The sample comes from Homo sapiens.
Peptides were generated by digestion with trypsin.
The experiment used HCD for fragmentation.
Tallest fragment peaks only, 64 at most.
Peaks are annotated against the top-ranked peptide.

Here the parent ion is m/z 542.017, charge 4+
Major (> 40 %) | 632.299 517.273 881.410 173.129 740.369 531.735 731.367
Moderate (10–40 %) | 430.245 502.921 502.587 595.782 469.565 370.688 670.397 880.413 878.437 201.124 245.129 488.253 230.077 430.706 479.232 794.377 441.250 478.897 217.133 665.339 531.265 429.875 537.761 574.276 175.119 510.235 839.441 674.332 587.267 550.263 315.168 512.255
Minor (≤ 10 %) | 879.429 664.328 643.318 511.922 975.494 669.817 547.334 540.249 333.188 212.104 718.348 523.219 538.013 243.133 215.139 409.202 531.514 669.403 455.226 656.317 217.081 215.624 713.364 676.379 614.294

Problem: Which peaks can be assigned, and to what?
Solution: 632.299 = y(6) | 517.273 = y(5) | 531.735 = b(8)++ | 731.367 = y(7) | 430.245 = y(4) | 595.782 = b(9)++ | 878.437 = y(8) | 245.129 = y(2)-NH3 | 488.253 = y(9)++ | 430.706 = b(6)++ | 479.232 = b(11)+++ 13C | 478.897 = b(11)+++ | 429.875 = b(10)+++ | 537.761 = precursor-NH3++++ | 175.119 = y(1) | 587.267 = b(9)-NH3++ | 550.263 = b(13)+++ | 512.255 = b(12)+++ 13C | 511.922 = b(12)+++ | 975.494 = y(9) | 333.188 = y(3) | 523.219 = b(8)-NH3++ | 538.013 = precursor-NH3++++ 13C | 215.624 = y(4)++ | 713.364 = y(7)-H2O | 614.294 = y(6)-H2O

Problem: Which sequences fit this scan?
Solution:
#1 [Carbamyl]-RPRYEDSDKPFVDSPASR | 0.99

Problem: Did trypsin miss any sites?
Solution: 1 in total, after R3.